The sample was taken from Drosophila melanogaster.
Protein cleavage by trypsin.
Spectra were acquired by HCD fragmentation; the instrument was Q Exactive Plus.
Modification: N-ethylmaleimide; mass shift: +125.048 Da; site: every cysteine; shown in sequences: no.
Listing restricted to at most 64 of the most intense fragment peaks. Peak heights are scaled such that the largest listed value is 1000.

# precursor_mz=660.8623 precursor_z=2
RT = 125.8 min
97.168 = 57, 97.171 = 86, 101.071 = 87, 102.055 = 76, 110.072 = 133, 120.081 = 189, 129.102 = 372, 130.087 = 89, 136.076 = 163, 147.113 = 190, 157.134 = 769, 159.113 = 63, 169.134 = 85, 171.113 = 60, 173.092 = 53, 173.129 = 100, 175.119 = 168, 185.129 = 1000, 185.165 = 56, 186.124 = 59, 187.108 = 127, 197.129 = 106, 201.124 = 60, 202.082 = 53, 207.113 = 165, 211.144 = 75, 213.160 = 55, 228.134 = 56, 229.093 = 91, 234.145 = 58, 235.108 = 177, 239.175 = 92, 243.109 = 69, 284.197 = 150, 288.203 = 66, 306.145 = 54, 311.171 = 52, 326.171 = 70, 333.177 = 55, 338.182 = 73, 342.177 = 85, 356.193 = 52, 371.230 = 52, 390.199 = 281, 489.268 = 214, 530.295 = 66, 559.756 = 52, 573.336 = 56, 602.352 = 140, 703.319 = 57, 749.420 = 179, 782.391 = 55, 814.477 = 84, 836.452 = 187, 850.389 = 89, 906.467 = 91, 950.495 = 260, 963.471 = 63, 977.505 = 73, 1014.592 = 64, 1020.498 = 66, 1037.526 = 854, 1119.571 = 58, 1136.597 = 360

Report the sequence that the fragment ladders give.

With a charge of 2+, the precursor at m/z 660.8623 amounts to 1319.710 Da as a neutral molecule.

With water plus a proton (19.018) as the starting point, the y ladder from the C-terminus reads:
y1 147.113: +128.095 = K
y(n) 333.177: +186.064 = perhaps W, or A + D, or E + G (order unknown)
y(n) 390.199: +57.022 = G
y(n) 489.268: +99.069 = V
y(n) 602.352: +113.084 = L/I
y(n) 749.420: +147.068 = F
y(n) 836.452: +87.032 = S
y(n) 950.495: +114.043 = N
y(n) 1037.526: +87.031 = S
y(n) 1136.597: +99.071 = V
Between the last y ion and the whole peptide (MH+): 184.12 = perhaps A + L/I (order unknown)

b ions read from the N-terminal end; the starting point is a proton (1.007):
b2 185.129: +184.122 = perhaps A + L/I (order unknown)
b3 284.197: +99.068 = V
b4 371.230: +87.033 = S

Reading, N- to C-terminus: <gap 184.122>VSNSFLVG<gap 186.064>K (unresolved stretches are given as masses). Each L may be isoleucine.

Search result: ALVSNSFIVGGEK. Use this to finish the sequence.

184.122 Da is AL, whose residues add up to 184.121.
186.064 Da is GE, whose residues add up to 186.064.
Total: 1319.709 Da calculated, 1319.710 Da from the precursor.

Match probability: 99%
Assigned peaks: Imm-E at 102.055; Imm-F at 120.081; y1-H2O at 129.102; y1-NH3 at 130.087; y1 at 147.113; a2 at 157.134; internal VS-CO at 159.113; b2 at 185.129; internal LV-CO at 185.165; internal VS at 187.108; internal SN at 202.082; internal SF-CO at 207.113; internal LV at 213.160; internal SF at 235.108; b3 at 284.197; y3 at 333.177; b4 at 371.230; y4 at 390.199; y5 at 489.268; y6 at 602.352; y7 at 749.420; y8 at 836.452; y9 at 950.495; y10-NH3 at 1020.498; y10 at 1037.526; y11-NH3 at 1119.571; y11 at 1136.597